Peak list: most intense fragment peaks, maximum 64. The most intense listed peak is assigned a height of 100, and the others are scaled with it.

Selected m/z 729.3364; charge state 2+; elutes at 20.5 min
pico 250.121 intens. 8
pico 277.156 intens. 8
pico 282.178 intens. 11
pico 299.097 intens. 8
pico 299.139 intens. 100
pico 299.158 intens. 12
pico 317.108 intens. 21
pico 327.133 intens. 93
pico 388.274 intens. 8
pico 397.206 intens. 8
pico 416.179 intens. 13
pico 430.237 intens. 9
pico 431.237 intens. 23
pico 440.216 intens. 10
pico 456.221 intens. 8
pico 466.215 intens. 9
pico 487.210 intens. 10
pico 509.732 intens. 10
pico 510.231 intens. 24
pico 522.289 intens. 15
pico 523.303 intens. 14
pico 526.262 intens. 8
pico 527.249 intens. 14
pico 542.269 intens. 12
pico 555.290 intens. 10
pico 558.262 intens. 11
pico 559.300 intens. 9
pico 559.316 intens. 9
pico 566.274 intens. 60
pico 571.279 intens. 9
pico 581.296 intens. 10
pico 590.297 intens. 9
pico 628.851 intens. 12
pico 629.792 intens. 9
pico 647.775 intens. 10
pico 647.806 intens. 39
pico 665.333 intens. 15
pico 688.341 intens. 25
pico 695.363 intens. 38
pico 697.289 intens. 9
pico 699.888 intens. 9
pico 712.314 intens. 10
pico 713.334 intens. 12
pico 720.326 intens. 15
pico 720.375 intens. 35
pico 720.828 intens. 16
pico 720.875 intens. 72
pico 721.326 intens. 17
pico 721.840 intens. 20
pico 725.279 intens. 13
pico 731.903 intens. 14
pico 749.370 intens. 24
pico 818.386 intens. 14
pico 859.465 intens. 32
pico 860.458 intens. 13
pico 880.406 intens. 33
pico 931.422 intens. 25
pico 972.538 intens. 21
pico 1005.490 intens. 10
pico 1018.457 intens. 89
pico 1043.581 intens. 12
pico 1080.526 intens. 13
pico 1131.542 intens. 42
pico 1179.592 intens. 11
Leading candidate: YYLSNEEQHFK - high, 99%
Modifications: none
Chemical formula: C67H92N16O21
Monoisotopic mass: 1456.6623 Da
Mass error: -2.8 ppm
Matched intensity: 48%
Backbone bonds with an ion: 7 of 10
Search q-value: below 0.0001
Assigned peaks:
pico 250.121 intens. 8 [none]
pico 277.156 intens. 8 [y2-NH3]
pico 282.178 intens. 11 [none]
pico 299.097 intens. 8 [none]
pico 299.139 intens. 100 [a2]
pico 299.158 intens. 12 [none]
pico 317.108 intens. 21 [none]
pico 327.133 intens. 93 [b2]
pico 388.274 intens. 8 [none]
pico 397.206 intens. 8 [none]
pico 416.179 intens. 13 [none]
pico 430.237 intens. 9 [none]
pico 431.237 intens. 23 [y3]
pico 440.216 intens. 10 [b3]
pico 456.221 intens. 8 [none]
pico 466.215 intens. 9 [y7++]
pico 487.210 intens. 10 [none]
pico 509.732 intens. 10 [y8++]
pico 510.231 intens. 24 [none]
pico 522.289 intens. 15 [none]
pico 523.303 intens. 14 [none]
pico 526.262 intens. 8 [none]
pico 527.249 intens. 14 [b4]
pico 542.269 intens. 12 [y4-NH3]
pico 555.290 intens. 10 [none]
pico 558.262 intens. 11 [none]
pico 559.300 intens. 9 [y4]
pico 559.316 intens. 9 [none]
pico 566.274 intens. 60 [y9++]
pico 571.279 intens. 9 [none]
pico 581.296 intens. 10 [none]
pico 590.297 intens. 9 [none]
pico 628.851 intens. 12 [none]
pico 629.792 intens. 9 [none]
pico 647.775 intens. 10 [b10-NH3++]
pico 647.806 intens. 39 [y10++]
pico 665.333 intens. 15 [none]
pico 688.341 intens. 25 [y5]
pico 695.363 intens. 38 [none]
pico 697.289 intens. 9 [none]
pico 699.888 intens. 9 [none]
pico 712.314 intens. 10 [none]
pico 713.334 intens. 12 [none]
pico 720.326 intens. 15 [parent-H2O++]
pico 720.375 intens. 35 [none]
pico 720.828 intens. 16 [parent-NH3++]
pico 720.875 intens. 72 [none]
pico 721.326 intens. 17 [parent-NH3++ iso1]
pico 721.840 intens. 20 [none]
pico 725.279 intens. 13 [none]
pico 731.903 intens. 14 [none]
pico 749.370 intens. 24 [none]
pico 818.386 intens. 14 [none]
pico 859.465 intens. 32 [none]
pico 860.458 intens. 13 [none]
pico 880.406 intens. 33 [none]
pico 931.422 intens. 25 [y7]
pico 972.538 intens. 21 [none]
pico 1005.490 intens. 10 [none]
pico 1018.457 intens. 89 [y8]
pico 1043.581 intens. 12 [none]
pico 1080.526 intens. 13 [none]
pico 1131.542 intens. 42 [y9]
pico 1179.592 intens. 11 [none]

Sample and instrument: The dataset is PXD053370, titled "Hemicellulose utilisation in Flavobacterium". Derived from Flavobacterium sp. F52. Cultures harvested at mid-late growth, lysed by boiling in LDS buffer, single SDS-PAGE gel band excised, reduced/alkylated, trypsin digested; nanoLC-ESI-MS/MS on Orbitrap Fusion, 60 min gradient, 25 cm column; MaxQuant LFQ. Sample details: strain: DSM2064 (UW101); material: whole cells; medium: minimal A medium with glucose. Protease used: trypsin. MS/MS acquired on Orbitrap Fusion.